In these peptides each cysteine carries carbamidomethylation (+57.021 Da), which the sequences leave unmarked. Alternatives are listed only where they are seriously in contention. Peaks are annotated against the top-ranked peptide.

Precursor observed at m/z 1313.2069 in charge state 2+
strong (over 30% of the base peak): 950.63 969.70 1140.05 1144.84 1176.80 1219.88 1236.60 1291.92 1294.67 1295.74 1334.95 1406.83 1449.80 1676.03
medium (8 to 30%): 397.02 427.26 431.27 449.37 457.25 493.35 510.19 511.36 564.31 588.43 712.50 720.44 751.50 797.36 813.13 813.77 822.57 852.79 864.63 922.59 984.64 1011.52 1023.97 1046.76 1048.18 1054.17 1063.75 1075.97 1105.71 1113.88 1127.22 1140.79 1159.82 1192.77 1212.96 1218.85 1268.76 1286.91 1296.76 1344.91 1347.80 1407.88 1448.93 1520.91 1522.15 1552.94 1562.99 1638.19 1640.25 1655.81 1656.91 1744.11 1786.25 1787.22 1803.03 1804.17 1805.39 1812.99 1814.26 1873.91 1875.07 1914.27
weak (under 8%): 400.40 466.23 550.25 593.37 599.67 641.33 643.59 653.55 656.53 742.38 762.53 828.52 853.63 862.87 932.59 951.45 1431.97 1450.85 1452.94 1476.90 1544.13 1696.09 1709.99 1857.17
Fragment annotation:
1219.88 → y12
1406.83 → b12
1236.60 → b23++
1291.92 → b11
1676.03 → y16
1449.80 → y14
1334.95 → y13
1144.84 → y21++
1176.80 → b10
969.70 → y10
950.63 → b8
1562.99 → y15
1113.88 → b20++
1063.75 → b9
1159.82 → b10-NH3
1407.88 → b12 isotope
1804.17 → y17
1192.77 → b22++
1105.71 → y11
1212.96 → y22++
1812.99 → b16
1046.76 → b9-NH3
922.59 → a8
511.36 → y5-NH3
712.50 → y7
588.43 → b5
822.57 → b7
1875.07 → y18
1656.91 → b14
1520.91 → b13
1914.27 → b17
751.50 → b6
951.45 → b8 isotope
1696.09 → b15-H2O
1431.97 → y14-H2O
932.59 → b8-H2O
599.67 → y6
1857.17 → y18-H2O
400.40 → y4
1450.85 → y14 isotope
Sequence: SNK(+8)HIYAQIIDDNK(+8)GVTLAQASSK(+8)
Confidence: 99%
Runners-up: n/a
Mods: a heavy SILAC label on K3, a heavy SILAC label on K14 and a heavy SILAC label on K24; Error: +0.3 ppm; Intensity explained: 51%; Backbone bonds with an ion: 18 of 23; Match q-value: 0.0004; Source protein: Large ribosomal subunit protein uL18 (rplR, A6QJ76); Measured neutral mass: 2624.399 Da

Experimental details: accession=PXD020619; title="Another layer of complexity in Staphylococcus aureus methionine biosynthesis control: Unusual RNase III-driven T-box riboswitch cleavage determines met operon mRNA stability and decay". The sample under study is from Staphylococcus aureus subsp. aureus str. Newman. The sample: strain: Newman; material: cells; medium: chemically defined medium without methionine; treatment: methionine addition after methionine deprivation; dose: 10 mM methionine. The sample was digested using trypsin. Low-resolution MS/MS; allow 0.5 m/z on fragment masses.